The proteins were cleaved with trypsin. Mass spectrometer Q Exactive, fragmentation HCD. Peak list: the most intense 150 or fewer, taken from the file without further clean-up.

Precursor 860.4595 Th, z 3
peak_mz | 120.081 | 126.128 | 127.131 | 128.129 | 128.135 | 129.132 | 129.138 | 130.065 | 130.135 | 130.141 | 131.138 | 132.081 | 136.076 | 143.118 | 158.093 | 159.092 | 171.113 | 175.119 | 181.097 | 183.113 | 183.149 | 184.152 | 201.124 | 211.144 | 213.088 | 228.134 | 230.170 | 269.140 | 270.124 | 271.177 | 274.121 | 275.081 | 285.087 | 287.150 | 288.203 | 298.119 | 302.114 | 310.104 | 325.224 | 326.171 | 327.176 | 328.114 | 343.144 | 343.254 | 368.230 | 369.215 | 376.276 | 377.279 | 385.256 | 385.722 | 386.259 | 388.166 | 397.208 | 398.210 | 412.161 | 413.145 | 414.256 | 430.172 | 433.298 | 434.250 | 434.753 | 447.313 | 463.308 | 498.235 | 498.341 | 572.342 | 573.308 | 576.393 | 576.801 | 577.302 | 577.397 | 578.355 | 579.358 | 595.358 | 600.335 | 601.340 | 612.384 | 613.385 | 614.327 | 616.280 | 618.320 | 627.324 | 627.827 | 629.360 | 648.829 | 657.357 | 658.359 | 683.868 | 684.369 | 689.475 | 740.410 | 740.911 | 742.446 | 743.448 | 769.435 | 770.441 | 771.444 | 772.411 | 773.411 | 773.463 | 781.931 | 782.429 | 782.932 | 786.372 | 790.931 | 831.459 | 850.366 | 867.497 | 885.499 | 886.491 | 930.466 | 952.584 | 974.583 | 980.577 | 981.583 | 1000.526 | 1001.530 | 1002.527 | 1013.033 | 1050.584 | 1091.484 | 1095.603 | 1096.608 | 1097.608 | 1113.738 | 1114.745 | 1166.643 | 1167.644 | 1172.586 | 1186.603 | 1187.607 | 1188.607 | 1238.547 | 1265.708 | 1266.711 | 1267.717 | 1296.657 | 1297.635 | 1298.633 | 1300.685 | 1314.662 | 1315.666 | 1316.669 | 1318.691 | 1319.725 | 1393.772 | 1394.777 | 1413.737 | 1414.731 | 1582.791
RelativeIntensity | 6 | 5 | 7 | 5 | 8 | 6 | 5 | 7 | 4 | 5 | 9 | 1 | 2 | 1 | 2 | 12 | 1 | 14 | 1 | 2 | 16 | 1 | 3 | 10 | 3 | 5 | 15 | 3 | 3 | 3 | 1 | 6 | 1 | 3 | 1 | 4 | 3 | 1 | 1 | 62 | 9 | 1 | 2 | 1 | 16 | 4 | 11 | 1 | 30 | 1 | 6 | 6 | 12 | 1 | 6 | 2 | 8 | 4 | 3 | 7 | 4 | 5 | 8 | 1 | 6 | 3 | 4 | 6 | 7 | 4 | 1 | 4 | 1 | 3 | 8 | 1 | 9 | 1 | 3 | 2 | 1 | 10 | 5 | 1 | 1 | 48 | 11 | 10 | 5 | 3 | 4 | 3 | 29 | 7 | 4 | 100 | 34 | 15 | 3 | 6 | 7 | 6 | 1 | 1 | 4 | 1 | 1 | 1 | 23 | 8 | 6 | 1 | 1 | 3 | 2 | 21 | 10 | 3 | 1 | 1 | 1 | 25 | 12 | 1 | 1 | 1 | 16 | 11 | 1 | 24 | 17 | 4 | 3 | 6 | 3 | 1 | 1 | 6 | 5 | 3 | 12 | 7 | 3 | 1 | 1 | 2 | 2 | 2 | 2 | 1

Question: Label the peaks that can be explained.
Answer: 175.12 is y1 +R, 288.20 is y2 +L, 385.26 is y3 +P, 498.34 is y4 +L, 612.38 is y5 +N, 772.41 is y6 +C(cam), 885.50 is y7 +I, 1000.53 is y8 +D, 1186.60 is y9 +W, 1314.66 is y10 +Q, 1413.74 is y11 +V, 414.26 is b2 +(tmt)-PS, 600.34 is b3 +W, 657.36 is b4 +G, 770.44 is b5 +L, 867.50 is b6 +P, 980.58 is b7 +I, 1095.60 is b8 +D, 1166.64 is b9 +A, 1265.71 is b10 +V, 1393.77 is b11 +Q, 158.09 is y1-NH3, 271.18 is y2-NH3, 368.23 is y3-NH3, 595.36 is y5-NH3, 1296.66 is y10-H2O, 1297.64 is y10-NH3, 648.83 is y10-H2O^2, 572.34 is a3, 629.36 is a4, 742.45 is a5, 952.58 is a7, 143.12 is int(GL-CO), 171.11 is int(GL), 183.15 is int(LP-CO), 211.14 is int(LP), 228.13 is int(VQ), 274.12 is int(SW), 275.08 is int(C(cam)N), 302.11 is int(WD), 326.17 is int(PID), 388.17 is int(IC(cam)N), 397.21 is int(PIDA), 430.17 is int(QWD), 159.09 is immonium W, 230.17 is whole tag, 126.13 is tag reporter, 127.13 is tag reporter, 128.13 is tag reporter, 128.14 is tag reporter, 129.13 is tag reporter, 129.14 is tag reporter, 130.14 is tag reporter, 130.14 is tag reporter, 131.14 is tag reporter, 184.15 is int(LP-CO)+i, 327.18 is int(PID)+i, 386.26 is y3+i, 398.21 is int(PIDA)+i, 601.34 is b3+i, 613.39 is y5+i, 658.36 is b4+i, 743.45 is a5+i, 771.44 is b5+i, 773.41 is y6+i, 981.58 is b7+i, 1001.53 is y8+i, 1002.53 is y8+2i, 1096.61 is b8+i, 1097.61 is b8+2i, 1167.64 is b9+i, 1187.61 is y9+i, 1188.61 is y9+2i, 1266.71 is b10+i, 1267.72 is b10+2i, 1298.63 is y10-NH3+i, 1315.67 is y10+i, 1316.67 is y10+2i, 1394.78 is b11+i, 1414.73 is y11+i

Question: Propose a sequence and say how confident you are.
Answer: (tmt)-PSWGLPIDAVQWDIC(cam)NLPLR
Estimated confidence: firm

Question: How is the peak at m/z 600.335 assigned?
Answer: The peak at m/z 600.335 is b3: the first 3 residues (PSW), charge 1+.

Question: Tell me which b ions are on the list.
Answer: b2, b3, b4, b5, b6, b7, b8, b9, b10 and b11.